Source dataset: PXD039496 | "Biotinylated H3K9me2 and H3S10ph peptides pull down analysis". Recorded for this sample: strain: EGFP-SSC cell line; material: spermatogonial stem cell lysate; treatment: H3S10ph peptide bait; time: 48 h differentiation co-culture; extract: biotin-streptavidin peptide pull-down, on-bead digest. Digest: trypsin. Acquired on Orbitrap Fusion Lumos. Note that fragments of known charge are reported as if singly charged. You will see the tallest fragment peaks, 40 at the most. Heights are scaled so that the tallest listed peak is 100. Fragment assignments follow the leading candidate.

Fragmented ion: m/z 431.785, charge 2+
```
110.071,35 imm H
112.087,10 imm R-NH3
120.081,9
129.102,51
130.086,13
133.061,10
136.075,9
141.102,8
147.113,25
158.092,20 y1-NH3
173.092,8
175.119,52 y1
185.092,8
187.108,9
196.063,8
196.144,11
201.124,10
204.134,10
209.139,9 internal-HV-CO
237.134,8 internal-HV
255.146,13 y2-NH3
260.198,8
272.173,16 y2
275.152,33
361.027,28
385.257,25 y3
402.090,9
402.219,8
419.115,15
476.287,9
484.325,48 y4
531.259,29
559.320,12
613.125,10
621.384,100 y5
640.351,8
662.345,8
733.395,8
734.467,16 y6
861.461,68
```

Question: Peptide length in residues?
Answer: Its length is 7 residues.

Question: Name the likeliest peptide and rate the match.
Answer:
  KLHVIPR (very high, 99%)